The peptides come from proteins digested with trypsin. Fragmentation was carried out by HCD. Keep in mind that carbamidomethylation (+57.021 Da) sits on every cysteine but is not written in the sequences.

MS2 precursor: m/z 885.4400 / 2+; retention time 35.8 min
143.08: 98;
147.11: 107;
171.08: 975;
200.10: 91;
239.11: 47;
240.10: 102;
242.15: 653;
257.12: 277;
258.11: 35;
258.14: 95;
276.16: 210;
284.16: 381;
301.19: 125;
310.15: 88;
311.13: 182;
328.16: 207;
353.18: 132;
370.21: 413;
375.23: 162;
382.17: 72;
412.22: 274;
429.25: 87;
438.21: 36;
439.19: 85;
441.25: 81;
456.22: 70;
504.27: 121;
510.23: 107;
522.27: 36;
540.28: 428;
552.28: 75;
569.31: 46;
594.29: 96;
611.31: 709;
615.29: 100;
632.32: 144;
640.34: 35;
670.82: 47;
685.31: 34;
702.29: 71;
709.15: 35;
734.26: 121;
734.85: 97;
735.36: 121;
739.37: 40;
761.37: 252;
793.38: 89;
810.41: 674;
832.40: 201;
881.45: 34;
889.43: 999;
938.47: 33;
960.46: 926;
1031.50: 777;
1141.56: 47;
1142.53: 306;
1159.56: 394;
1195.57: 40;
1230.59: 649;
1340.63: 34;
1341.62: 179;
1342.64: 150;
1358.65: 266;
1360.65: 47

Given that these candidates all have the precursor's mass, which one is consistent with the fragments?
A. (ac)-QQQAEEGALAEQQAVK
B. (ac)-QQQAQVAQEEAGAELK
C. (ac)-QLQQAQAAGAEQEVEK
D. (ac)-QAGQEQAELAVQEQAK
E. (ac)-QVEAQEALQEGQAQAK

C ((ac)-QLQQAQAAGAEQEVEK).

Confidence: 0.99
Annotated peaks:
143.08 a1
147.11 y1
171.08 b1
200.10 int(QA)
240.10 int(EQ-H2O)
242.15 int(LQ)
257.12 int(QQ)
258.11 int(EQ)
258.14 y2-H2O
276.16 y2
284.16 b2
328.16 int(QQA)
370.21 int(LQQ)
375.23 y3
412.22 b3
441.25 int(LQQA)
456.22 int(QQAQ)
504.27 y4
522.27 b4-H2O
540.28 b4
594.29 b5-NH3
611.31 b5
615.29 y5-NH3
632.32 y5
670.82 y13-H2O 2+
734.85 y14-H2O 2+
735.36 y14-H2O 2+ iso1
739.37 b6
761.37 y6
793.38 b7-NH3
810.41 b7
832.40 y7
881.45 b8
889.43 y8
938.47 b9
960.46 y9
1031.50 y10
1142.53 y11-NH3
1159.56 y11
1230.59 y12
1341.62 y13-NH3
1358.65 y13